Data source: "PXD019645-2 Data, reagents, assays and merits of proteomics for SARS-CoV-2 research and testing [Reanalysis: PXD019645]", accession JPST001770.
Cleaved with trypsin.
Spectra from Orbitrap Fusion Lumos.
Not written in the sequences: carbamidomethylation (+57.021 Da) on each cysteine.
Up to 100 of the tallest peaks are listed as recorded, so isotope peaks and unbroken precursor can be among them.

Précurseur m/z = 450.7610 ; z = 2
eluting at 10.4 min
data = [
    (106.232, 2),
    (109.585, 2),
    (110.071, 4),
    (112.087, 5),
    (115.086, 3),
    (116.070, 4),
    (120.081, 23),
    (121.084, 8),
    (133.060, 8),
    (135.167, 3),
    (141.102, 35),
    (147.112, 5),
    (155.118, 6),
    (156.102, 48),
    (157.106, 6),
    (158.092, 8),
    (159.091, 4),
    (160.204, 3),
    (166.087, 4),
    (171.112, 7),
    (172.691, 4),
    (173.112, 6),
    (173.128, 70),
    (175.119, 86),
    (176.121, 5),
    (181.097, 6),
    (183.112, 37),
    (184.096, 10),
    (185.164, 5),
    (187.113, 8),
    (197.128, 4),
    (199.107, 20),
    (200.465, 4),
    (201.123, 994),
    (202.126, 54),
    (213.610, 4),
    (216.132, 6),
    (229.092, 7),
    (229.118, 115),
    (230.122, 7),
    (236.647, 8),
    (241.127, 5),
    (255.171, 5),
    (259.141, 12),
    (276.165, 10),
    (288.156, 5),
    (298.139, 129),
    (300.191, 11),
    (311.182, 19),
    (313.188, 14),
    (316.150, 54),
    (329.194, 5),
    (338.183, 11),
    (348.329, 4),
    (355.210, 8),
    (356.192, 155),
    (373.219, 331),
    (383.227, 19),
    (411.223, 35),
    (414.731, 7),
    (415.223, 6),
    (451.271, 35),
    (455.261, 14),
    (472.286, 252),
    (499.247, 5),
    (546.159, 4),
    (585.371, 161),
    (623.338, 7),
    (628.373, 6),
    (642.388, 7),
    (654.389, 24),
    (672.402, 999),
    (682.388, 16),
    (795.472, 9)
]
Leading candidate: DISLVPTR (very strong)
Mods: none | Formula: C39H69N11O13 | Theoretical neutral mass: 899.5076 Da | Explained intensity: 87% | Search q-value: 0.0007 | Neutral mass: 899.507 Da
Identified fragments: 175.119 [y1]; 276.165 [y2]; 373.219 [y3]; 472.286 [y4]; 236.647 [y4^2]; 585.371 [y5]; 672.402 [y6]; 229.118 [b2]; 316.150 [b3]; 157.106 [y1-18]; 158.092 [y1-17]; 259.141 [y2-17]; 355.210 [y3-18]; 356.192 [y3-17]; 455.261 [y4-17]; 654.389 [y6-18]; 298.139 [b3-18]; 411.223 [b4-18]; 201.123 [a2]; 288.156 [a3]; 171.112 [PT-28 internal]; 181.097 [PT-18 internal]; 197.128 [VP internal]; 199.107 [PT internal]; 300.191 [SLV internal]; 112.087 [Imm-R-17]; 176.121 [y1 isotope]; 202.126 [a2 isotope]; 230.122 [b2 isotope]